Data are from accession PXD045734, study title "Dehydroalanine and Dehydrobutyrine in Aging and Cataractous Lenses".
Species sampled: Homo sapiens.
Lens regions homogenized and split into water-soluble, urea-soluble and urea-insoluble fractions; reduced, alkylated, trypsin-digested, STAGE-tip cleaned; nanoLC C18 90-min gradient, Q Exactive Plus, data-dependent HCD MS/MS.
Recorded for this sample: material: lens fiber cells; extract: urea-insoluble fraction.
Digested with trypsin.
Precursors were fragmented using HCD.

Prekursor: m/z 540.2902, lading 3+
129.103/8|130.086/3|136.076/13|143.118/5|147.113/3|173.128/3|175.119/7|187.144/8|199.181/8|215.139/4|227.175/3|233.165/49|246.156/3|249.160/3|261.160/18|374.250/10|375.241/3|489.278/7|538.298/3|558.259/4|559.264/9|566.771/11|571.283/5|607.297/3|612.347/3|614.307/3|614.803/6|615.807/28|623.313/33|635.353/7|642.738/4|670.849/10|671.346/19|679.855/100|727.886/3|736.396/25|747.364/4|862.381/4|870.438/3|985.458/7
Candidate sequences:
1) FLLINRN[+0.9840]EEN[+0.9840]RAK, 90%
2) FLLIN[+0.9840]RNEEN[+0.9840]RAK, 5%
Same sequence; the site is what is uncertain.
Mods: deamidation on N7 and deamidation on N10 | Chemical formula: C70H115N21O23 | Theoretical neutral mass: 1617.8475 Da | Mass error: +0.8 ppm | Intensity explained: 68% | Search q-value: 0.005 | Taxon: Homo sapiens | Neutral mass: 1617.849 Da | Residues whose order the peaks leave open: N5-N7, R11-A12
Matched peaks (first sequence): y1-H2O = 129.103, y1-NH3 = 130.086, y1 = 147.113, int LL-CO = 199.181, int LL = 227.175, a2 = 233.165, b2 = 261.160, y4 = 489.278, y9-NH3++ = 558.259, y9++ = 566.771, b10-H2O++ = 614.307, b10++ = 623.313, y11-H2O++ = 670.849, y11-NH3++ = 671.346, y11++ = 679.855, y12++ = 736.396, y6 = 747.364